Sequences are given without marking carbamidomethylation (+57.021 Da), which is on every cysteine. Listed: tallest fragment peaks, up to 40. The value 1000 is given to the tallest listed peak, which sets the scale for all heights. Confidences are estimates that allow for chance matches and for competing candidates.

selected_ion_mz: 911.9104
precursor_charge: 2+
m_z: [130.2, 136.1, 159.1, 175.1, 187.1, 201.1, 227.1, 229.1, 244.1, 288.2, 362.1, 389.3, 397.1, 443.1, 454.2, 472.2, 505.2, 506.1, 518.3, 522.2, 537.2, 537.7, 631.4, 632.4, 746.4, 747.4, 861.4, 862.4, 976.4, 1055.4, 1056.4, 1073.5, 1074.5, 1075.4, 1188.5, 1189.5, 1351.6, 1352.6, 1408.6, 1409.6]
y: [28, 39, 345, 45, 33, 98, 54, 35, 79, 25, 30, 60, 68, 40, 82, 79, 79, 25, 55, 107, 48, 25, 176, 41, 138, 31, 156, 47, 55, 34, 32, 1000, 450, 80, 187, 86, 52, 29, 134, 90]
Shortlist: {"EVWGYDPDDDIETIR": 0.99}
Modifications: none
Chemical formula: C80H115N19O30
Error: +0.3 ppm
Share of listed intensity explained: 86%
Bond coverage: 13 of 14
Species: Trichodesmium erythraeum
Measured neutral mass: 1821.806 Da
Residues whose order the peaks leave open: E1-V2
Assigned peaks:
175.1 y1
288.2 y2
389.3 y3
518.3 y4
631.4 y5
746.4 y6
861.4 y7
976.4 y8
1073.5 y9
537.2 y9^2
1188.5 y10
1351.6 y11
1408.6 y12
229.1 b2
472.2 b4
1055.4 y9-H2O
397.1 b3-H2O
454.2 b4-H2O
201.1 a2
136.1 imm Y
159.1 imm W
632.4 y5 13C
747.4 y6 13C
862.4 y7 13C
1074.5 y9 13C
1189.5 y10 13C
1352.6 y11 13C
1409.6 y12 13C

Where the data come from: The sample was sourced from Trichodesmium erythraeum IMS101. Sample details: strain: IMS101. The peptides come from proteins digested with trypsin. Acquisition was done on Orbitrap Fusion. Expect fragment mass errors of up to 0.5 m/z.